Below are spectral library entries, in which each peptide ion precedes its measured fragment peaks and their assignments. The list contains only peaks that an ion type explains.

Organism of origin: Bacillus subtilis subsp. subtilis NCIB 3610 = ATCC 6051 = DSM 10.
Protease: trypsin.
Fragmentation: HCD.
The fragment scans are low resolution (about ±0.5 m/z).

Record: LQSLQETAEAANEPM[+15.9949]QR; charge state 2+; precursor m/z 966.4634
```
225.12: 24 (b2-NH3)
242.16: 78 (b2)
311.20: 65 (b3-H2O)
329.15: 90 (b3)
424.10: 26 (b4-H2O)
530.17: 16 (y4-NH3)
547.17: 100 (y4)
548.13: 16 (y4 13C)
553.33: 20 (b5-NH3)
676.15: 23 (y5)
699.20: 15 (b6)
790.29: 24 (y6)
861.47: 51 (y7)
932.32: 36 (y8)
933.37: 24 (y8 13C)
1061.38: 28 (y9)
1062.33: 18 (y9 13C)
1132.46: 35 (y10)
1133.45: 19 (y10 13C)
```
Reliability: 99%

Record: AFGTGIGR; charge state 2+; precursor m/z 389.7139
```
215.17: 6 (y2-NH3)
219.12: 11 (b2)
232.14: 7 (y2)
271.86: 12 (y6-H2O^2)
276.15: 4 (b3)
345.18: 13 (y3)
385.26: 3 (y4-NH3)
402.26: 18 (y4)
503.25: 14 (y5)
542.24: 18 (y6-H2O)
560.19: 100 (y6)
561.17: 21 (y6 13C)
```
Reliability: 99%

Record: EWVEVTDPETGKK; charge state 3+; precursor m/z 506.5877
```
217.18: 12 (y4^2)
288.11: 22 (a2)
316.22: 13 (b2)
330.32: 61 (y6^2)
332.18: 9 (y3)
397.20: 15 (b3-H2O)
433.23: 27 (y4)
438.41: 14 (y8^2)
488.03: 24 (y9^2)
526.13: 10 (b4-H2O)
543.35: 21 (b9^2 or y10-H2O^2)
552.48: 16 (y10^2)
562.20: 10 (y5)
601.97: 9 (y11^2)
659.25: 100 (y6)
660.29: 23 (y6 13C)
774.27: 22 (y7)
875.38: 35 (y8)
876.42: 11 (y8 13C)
974.41: 11 (y9)
```
Reliability: 99%

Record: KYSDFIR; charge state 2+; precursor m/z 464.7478
```
264.18: 3 (a2)
271.19: 5 (y2-NH3)
274.18: 4 (b2-H2O)
275.15: 5 (b2-NH3)
288.22: 3 (y2)
292.21: 5 (b2)
418.26: 3 (y3-NH3)
435.22: 33 (y3)
436.16: 5 (y3 13C)
477.15: 2 (b4-NH3)
494.17: 2 (b4)
550.24: 9 (y4)
619.27: 2 (y5-H2O)
637.26: 82 (y5)
638.25: 15 (y5 13C)
782.31: 5 (y6-H2O)
800.36: 100 (y6)
801.44: 24 (y6 13C)
```
Reliability: 99%

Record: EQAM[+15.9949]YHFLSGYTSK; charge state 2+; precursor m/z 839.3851
```
216.16: 16 (y2-H2O)
234.14: 39 (y2)
240.07: 32 (b2-H2O)
258.09: 24 (b2)
311.11: 32 (b3-H2O)
329.18: 18 (b3)
335.20: 38 (y3)
458.07: 15 (b4-H2O)
520.30: 20 (y9^2)
555.12: 20 (y5)
642.23: 29 (y6)
643.25: 11 (y6 13C)
755.42: 26 (y7)
758.16: 13 (b6-H2O)
759.26: 14 (b6-NH3)
775.35: 100 (y13^2)
830.62: 37 (p-H2O^2)
902.31: 29 (y8)
1039.42: 33 (y9)
```
Reliability: 99%

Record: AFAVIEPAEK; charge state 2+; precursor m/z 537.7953
```
201.11: 9 (b2-H2O)
219.14: 76 (b2)
258.14: 11 (y2-H2O)
276.13: 15 (y2)
290.14: 62 (b3)
329.19: 13 (y3-H2O)
347.17: 9 (y3)
361.15: 9 (a4)
389.21: 9 (b4)
444.20: 100 (y4)
445.20: 17 (y4 13C)
528.97: 12 (p-H2O^2)
555.26: 21 (y5-H2O)
573.18: 21 (y5)
686.27: 57 (y6)
687.26: 18 (y6 13C)
785.34: 39 (y7)
856.41: 53 (y8)
857.41: 18 (y8 13C)
```
Reliability: 99%